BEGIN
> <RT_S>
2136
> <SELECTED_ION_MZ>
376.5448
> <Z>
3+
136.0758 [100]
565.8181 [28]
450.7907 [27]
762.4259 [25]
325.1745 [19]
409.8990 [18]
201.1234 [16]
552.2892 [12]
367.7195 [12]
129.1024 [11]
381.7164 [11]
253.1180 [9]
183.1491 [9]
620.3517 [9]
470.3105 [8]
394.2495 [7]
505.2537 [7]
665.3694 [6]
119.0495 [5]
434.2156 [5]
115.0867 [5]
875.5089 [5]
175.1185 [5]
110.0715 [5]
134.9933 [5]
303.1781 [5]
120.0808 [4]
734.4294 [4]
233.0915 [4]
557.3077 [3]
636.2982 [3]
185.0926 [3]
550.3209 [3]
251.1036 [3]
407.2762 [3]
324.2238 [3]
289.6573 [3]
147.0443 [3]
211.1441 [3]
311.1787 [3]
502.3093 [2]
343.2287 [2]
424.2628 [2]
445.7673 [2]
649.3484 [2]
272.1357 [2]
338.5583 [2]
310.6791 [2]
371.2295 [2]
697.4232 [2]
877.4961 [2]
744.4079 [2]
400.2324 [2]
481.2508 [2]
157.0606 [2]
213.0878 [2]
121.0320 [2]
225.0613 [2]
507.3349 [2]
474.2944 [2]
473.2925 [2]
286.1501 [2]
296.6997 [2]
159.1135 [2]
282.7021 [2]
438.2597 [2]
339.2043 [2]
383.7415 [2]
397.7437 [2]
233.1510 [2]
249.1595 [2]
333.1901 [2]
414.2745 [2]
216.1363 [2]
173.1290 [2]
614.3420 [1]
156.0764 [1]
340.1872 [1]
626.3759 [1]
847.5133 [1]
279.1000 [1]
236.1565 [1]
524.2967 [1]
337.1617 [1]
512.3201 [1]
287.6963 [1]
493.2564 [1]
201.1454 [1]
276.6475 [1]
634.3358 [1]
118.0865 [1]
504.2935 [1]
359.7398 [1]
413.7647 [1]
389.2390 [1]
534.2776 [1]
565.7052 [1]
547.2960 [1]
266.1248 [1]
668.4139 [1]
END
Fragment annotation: 253.12 y2 | 216.14 b2 | 481.25 b5 | 552.29 b6 | 276.65 b6(2+) | 325.17 b7(2+) | 762.43 b8 | 381.72 b8(2+) | 875.51 b9 | 438.26 b9(2+) | 534.28 b6-18 | 744.41 b8-18 | 524.30 a6 | 734.43 a8 | 847.51 a9 | 266.12 internal-GHA | 337.16 internal-GHAA | 110.07 imm. H | 136.08 imm. Y
Candidate: SKGHAAPILYA, probability 0.98
Modifications: none; Elemental formula: C52H82N14O14; Precursor error: -0.8 ppm; Backbone bonds with an ion: 6 of 10; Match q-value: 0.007; Source protein: Transketolase (TKT, P29401); Organism: Homo sapiens; Observed mass: 1126.613 Da

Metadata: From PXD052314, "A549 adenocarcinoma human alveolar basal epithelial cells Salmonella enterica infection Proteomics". Species listed for the study: Escherichia coli and Homo sapiens. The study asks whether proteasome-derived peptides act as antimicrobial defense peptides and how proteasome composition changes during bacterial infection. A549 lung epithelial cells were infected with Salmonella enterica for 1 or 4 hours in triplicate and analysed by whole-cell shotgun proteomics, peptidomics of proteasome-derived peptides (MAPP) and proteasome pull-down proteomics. The sample: strain: A549; material: cells. The experiment did not involve protease digestion of the sample. For these measurements the instrument was Orbitrap Exploris 480 and fragmentation was done by HCD.